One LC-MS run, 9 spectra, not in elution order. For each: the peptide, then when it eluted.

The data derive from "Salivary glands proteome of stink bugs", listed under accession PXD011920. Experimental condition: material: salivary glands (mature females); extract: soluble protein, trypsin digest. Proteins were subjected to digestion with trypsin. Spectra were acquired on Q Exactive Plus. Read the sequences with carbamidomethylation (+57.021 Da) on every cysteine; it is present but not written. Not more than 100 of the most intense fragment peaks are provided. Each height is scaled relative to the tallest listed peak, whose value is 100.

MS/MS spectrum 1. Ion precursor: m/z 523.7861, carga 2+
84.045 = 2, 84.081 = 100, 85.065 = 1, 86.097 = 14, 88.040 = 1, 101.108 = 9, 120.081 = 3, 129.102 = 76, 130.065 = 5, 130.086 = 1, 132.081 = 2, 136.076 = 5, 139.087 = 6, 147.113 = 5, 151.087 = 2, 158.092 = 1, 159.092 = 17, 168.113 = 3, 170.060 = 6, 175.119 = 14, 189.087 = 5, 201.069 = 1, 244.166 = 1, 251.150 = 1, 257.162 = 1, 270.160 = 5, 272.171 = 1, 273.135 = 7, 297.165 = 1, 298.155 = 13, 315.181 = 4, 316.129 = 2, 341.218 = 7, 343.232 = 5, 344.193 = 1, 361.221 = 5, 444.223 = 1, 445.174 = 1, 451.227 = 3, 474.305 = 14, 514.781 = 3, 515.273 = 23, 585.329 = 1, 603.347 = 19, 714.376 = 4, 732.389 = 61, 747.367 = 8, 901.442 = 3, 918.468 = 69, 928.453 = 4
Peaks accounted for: y1 175.12; y3 361.22; y4 474.31; y5 603.35; y6 732.39; y7 918.47; b2 315.18; b3 444.22; y1-NH3 158.09; y2-NH3 257.16; y3-NH3 344.19; y5-H2O 585.33; y6-H2O 714.38; y7-NH3 901.44; y7-NH3++ 451.23; b2-NH3 298.16; a1 101.11; parent-H2O++ 514.78; parent-NH3++ 515.27; WE internal 316.13; WEE internal 445.17; immonium E-H2O 84.05; immonium K-NH3 84.08; immonium L/I 86.10; immonium W 159.09
Putative peptide: KWEELSVR [99%]
Eluted at 23.0 min

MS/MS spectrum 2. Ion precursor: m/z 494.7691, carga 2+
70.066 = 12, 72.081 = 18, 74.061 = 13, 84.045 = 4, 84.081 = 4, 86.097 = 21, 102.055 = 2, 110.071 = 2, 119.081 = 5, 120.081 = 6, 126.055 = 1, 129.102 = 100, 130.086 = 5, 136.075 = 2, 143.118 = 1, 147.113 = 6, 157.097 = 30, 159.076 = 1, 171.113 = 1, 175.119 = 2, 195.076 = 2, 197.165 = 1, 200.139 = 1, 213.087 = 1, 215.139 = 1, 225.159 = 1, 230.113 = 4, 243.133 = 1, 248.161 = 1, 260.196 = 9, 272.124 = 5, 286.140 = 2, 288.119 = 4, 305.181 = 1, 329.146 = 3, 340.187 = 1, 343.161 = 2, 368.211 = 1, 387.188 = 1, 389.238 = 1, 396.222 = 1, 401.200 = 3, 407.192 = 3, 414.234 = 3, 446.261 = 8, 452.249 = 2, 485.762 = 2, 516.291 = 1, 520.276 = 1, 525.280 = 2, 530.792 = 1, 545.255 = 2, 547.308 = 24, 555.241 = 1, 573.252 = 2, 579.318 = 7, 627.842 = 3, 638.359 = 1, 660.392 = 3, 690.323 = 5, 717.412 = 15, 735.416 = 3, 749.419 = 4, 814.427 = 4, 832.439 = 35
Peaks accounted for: y1 147.11; y2 260.20; y3 389.24; y4 446.26; y5 547.31; y6 660.39; y7 717.41; y8 832.44; b2 157.10; b3 272.12; b4 329.15; y1-NH3 130.09; y8-H2O 814.43; a2 129.10; parent-H2O++ 485.76; GI-CO internal 143.12; TG internal 159.08; GI internal 171.11; IT internal 215.14; EL internal 243.13; DGI internal 286.14; TGE internal 288.12; DGIT internal 387.19; ITGE internal 401.20; immonium V 72.08; immonium T 74.06; immonium E-H2O 84.05; immonium K-NH3 84.08; immonium L/I 86.10; immonium E 102.06
Putative peptide: GVDGITGELK [99%]
Eluted at 24.6 min

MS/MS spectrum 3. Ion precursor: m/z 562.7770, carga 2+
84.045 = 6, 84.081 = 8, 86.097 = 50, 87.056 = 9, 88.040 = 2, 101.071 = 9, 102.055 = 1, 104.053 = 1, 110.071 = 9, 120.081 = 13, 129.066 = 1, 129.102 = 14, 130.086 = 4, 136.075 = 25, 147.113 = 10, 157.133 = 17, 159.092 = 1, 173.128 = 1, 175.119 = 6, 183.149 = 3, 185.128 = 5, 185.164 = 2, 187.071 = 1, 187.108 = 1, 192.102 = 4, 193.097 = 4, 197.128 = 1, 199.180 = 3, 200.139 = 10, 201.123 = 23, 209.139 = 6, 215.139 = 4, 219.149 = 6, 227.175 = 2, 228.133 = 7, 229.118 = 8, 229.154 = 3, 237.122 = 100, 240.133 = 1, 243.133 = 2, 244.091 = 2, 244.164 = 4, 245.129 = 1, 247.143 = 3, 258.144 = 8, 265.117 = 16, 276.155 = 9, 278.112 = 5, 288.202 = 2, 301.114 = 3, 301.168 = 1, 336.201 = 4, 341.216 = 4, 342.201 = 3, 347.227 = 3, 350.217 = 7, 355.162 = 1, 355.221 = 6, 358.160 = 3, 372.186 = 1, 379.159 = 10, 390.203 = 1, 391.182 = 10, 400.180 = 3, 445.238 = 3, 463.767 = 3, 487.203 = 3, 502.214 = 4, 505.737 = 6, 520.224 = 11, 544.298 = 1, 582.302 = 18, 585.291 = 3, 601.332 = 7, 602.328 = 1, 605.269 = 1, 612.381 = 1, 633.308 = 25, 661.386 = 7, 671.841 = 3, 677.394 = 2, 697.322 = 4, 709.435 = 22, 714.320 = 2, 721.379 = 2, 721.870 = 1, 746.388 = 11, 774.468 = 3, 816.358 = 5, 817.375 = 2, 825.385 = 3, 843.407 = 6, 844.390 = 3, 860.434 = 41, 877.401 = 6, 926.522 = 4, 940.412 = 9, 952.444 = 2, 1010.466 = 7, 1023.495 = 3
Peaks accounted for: y1 147.11; y2 276.16; y3 391.18; y4 520.22; y5 633.31; y6 746.39; y7 860.43; y8 1023.50; b2 265.12; b3 379.16; y1-H2O 129.10; y1-NH3 130.09; y2-H2O 258.14; y4-H2O 502.21; y7-NH3 843.41; a2 237.12; IL-CO internal 199.18; NI-CO internal 200.14; LE-CO internal 215.14; IL internal 227.18; NI internal 228.13; LE internal 243.13; YN internal 278.11; NIL internal 341.22; LED internal 358.16; LEDE internal 487.20; immonium E-H2O 84.05; immonium K-NH3 84.08; immonium L/I 86.10; immonium N 87.06; immonium D 88.04; immonium E 102.06; immonium Y 136.08
Putative peptide: TYNILEDEK [99%]
Eluted at 26.3 min

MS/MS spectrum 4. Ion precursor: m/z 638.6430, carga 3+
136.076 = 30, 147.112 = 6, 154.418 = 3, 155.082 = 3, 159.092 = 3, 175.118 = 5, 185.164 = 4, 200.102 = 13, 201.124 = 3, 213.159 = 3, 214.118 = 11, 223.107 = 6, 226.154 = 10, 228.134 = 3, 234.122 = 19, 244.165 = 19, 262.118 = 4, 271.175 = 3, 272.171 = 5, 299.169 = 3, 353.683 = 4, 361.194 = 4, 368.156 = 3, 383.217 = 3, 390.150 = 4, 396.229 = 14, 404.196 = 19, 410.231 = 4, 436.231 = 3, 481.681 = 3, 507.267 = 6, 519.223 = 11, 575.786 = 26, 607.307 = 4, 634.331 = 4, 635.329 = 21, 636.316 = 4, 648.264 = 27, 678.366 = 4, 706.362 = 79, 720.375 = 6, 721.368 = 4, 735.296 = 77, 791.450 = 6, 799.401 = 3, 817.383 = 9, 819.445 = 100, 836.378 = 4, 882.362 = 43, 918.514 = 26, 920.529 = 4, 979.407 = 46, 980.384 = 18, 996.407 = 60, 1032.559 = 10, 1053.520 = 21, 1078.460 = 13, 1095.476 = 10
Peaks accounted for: y1 147.11; y2 244.17; y3 404.20; y4 519.22; y5 648.26; y6 735.30; y6++ 368.16; y7 882.36; y8 996.41; y9 1095.48; b2 228.13; b3 299.17; b4 436.23; b5 507.27; b7 635.33; b8 706.36; b8++ 353.68; b9 819.45; b9++ 410.23; b10 918.51; b11 1032.56; y2-H2O 226.15; a3 271.18; a8 678.37; a9 791.45; LV-CO internal 185.16; QA internal 200.10; LV internal 213.16; VN internal 214.12; NF-CO internal 234.12; NF internal 262.12
Putative peptide: VQAHAGAALVNFSEDCPK [99%]
Eluted at 28.0 min

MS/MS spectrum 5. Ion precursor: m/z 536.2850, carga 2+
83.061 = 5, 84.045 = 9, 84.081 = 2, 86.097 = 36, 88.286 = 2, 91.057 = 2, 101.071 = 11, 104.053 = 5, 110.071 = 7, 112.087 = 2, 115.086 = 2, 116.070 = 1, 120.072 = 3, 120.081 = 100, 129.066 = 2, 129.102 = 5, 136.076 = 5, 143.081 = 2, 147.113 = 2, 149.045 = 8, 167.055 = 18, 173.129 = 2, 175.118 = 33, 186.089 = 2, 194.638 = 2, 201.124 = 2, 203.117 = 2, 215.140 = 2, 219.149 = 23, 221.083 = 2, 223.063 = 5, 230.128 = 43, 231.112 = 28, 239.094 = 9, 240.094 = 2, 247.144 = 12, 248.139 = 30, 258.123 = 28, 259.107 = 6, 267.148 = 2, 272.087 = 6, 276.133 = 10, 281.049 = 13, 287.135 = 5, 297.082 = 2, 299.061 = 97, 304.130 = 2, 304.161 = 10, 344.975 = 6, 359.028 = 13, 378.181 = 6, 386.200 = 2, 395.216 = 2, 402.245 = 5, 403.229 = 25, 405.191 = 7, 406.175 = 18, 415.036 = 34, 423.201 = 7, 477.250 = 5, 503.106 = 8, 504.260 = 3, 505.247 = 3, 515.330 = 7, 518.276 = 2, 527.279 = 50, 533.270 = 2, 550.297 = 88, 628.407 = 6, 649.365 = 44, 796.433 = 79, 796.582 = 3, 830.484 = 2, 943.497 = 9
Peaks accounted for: y1 175.12; y2 304.16; y3 403.23; y4 550.30; y5 649.37; y6 796.43; y7 943.50; b2 276.13; b3 423.20; y2-NH3 287.14; y3-NH3 386.20; y4-NH3 533.27; b2-H2O 258.12; b2-NH3 259.11; b3-H2O 405.19; b3-NH3 406.18; b4-H2O 504.26; b4-NH3 505.25; a1 101.07; a2 248.14; parent-H2O++ 527.28; FV-CO internal 219.15; FV internal 247.14; immonium E-H2O 84.05; immonium R-NH3 112.09; immonium F 120.08
Putative peptide: QFFVFVER [99%]
Eluted at 43.7 min

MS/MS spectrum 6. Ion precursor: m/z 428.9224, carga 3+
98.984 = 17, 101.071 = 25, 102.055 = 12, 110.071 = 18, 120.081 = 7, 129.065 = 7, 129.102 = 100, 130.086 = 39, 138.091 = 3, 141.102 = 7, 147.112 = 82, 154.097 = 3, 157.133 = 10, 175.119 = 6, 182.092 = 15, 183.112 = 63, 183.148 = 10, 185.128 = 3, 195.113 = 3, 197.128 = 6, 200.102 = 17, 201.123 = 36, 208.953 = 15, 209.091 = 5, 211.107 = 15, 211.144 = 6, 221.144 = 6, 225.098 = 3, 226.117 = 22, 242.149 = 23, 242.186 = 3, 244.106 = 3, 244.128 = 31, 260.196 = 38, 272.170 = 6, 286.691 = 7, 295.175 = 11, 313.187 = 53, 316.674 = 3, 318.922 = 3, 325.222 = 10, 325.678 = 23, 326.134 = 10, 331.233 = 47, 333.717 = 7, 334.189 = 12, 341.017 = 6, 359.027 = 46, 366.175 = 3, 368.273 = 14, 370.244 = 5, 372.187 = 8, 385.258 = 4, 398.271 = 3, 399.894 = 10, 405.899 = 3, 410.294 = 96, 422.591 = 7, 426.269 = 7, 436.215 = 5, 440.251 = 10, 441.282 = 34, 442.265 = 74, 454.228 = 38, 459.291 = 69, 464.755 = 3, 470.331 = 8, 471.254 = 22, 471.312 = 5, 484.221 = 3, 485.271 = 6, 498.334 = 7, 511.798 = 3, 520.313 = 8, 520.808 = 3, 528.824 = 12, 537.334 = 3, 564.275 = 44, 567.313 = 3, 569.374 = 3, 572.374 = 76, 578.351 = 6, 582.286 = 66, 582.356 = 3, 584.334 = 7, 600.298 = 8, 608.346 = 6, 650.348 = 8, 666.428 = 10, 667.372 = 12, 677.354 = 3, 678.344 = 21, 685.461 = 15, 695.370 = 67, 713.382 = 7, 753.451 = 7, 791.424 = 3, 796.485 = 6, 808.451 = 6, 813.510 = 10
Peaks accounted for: y1 147.11; y2 260.20; y3 331.23; y4 459.29; y5 572.37; y5++ 286.69; y6 685.46; y7 813.51; y8++ 471.31; y9++ 528.82; y10++ 578.35; b5 600.30; b6 713.38; y1-H2O 129.10; y1-NH3 130.09; y2-H2O 242.19; y4-H2O 441.28; y4-NH3 442.27; y7-NH3 796.49; y9-NH3++ 520.31; b2-H2O 211.11; b3-H2O 326.13; b4-H2O 454.23; b5-H2O 582.29; b6-H2O 695.37; b7-H2O 808.45; a1 102.06; a2 201.12; AI-CO internal 157.13; AI internal 185.13; QA internal 200.10; QI internal 242.15; DK internal 244.13; LQA internal 313.19; KQI internal 370.24; DKQ internal 372.19; ILQA internal 426.27; VDKQ internal 471.25; DKQI internal 485.27; immonium Q 101.07
Putative peptide: EVDKQILQAIK [99%]
Eluted at 28.9 min

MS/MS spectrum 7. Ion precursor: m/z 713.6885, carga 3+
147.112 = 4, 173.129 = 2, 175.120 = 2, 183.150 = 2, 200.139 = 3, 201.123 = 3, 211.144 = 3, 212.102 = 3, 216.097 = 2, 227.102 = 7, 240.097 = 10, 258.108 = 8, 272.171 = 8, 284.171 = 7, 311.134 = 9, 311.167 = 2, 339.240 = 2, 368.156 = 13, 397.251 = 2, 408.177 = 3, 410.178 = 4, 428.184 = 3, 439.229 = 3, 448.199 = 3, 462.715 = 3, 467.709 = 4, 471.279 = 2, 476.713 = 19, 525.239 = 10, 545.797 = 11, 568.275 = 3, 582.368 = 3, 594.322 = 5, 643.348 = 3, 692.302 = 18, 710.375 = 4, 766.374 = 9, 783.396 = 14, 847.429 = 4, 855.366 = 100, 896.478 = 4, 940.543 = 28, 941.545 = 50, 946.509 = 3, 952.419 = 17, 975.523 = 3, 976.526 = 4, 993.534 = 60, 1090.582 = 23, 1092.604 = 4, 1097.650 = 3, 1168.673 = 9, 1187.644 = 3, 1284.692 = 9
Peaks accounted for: y1 147.11; y2 284.17; y3 397.25; y6 783.40; y7 896.48; y8 993.53; y9 1090.58; y9++ 545.80; y10 1187.64; y10++ 594.32; y11 1284.69; b3 408.18; b5 692.30; b6 855.37; b6++ 428.18; b7 952.42; b7++ 476.71; b8++ 525.24; y6-NH3 766.37; y8-H2O 975.52; b2-H2O 227.10; b7-H2O++ 467.71; PL-CO internal 183.15; PL internal 211.14; QE-H2O internal 240.10; QE internal 258.11; YFH internal 448.20; PLQEEL internal 710.38
Putative peptide: (ac)-TTYFHYPPPPLQEELHK [99%]
Eluted at 42.8 min

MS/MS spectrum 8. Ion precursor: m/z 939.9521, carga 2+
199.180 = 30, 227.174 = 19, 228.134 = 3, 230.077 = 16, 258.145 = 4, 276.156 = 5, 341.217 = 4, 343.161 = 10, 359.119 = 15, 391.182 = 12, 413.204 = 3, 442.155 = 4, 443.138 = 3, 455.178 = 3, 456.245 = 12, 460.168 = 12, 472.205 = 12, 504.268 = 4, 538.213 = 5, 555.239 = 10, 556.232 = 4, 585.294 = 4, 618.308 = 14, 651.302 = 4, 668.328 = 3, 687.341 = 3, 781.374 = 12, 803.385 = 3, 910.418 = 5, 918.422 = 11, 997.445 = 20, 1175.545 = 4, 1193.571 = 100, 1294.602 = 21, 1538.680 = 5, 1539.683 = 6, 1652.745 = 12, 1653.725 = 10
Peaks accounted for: y2 276.16; y3 391.18; y4 504.27; y5 618.31; y6 781.37; y7 910.42; y8 997.45; y10 1193.57; y11 1294.60; y13 1538.68; y14 1652.75; b2 227.17; b3 341.22; b4 456.25; b5 585.29; y2-H2O 258.15; y10-H2O 1175.55; b6-H2O 668.33; a2 199.18; LN internal 228.13; ND internal 230.08; LND internal 343.16; NDE internal 359.12; PVSE internal 413.20; NDET internal 460.17; LNDE internal 472.21; y13 isotope 1539.68
Putative peptide: ILNDETPVSEYNIDEK [99%]
Eluted at 31.1 min

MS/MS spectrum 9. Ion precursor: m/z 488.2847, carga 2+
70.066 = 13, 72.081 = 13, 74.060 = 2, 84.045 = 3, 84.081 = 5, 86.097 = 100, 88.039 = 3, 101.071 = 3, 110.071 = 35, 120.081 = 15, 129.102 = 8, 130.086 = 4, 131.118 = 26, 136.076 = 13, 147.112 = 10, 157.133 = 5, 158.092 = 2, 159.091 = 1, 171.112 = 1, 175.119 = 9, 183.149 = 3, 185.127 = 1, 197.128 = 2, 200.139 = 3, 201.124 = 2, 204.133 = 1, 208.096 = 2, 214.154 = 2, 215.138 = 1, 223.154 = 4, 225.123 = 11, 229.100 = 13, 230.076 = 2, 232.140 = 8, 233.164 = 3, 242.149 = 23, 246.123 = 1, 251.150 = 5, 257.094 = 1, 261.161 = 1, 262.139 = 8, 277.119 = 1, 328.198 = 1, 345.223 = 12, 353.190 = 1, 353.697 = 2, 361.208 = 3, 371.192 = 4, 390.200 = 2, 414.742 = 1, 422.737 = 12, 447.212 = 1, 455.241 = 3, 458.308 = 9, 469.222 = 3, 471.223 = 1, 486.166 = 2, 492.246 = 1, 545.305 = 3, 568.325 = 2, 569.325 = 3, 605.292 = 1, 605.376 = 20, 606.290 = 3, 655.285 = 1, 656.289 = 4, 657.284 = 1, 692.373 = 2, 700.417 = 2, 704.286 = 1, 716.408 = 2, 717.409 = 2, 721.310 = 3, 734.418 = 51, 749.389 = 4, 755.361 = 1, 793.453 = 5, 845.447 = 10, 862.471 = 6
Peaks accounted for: y1 175.12; y2 232.14; y3 345.22; y4 458.31; y5 605.38; y6 734.42; y7 862.47; b2 242.15; b3 371.19; y1-NH3 158.09; y3-NH3 328.20; y6-H2O 716.41; y7-NH3 845.45; y7-H2O++ 422.74; b2-NH3 225.12; a2 214.15; LG internal 171.11; FI-CO internal 233.16; FI internal 261.16; EF internal 277.12; EFI internal 390.20; immonium E-H2O 84.05; immonium L/I 86.10; immonium Q 101.07; immonium F 120.08
Putative peptide: LQEFILGR [99%]
Likely also present: HIFGIHVADYMR (3+, m/z 486.92): b2 251.15; b4 455.24; y3 469.22; b5 568.33; y5 655.29
Eluted at 34.2 min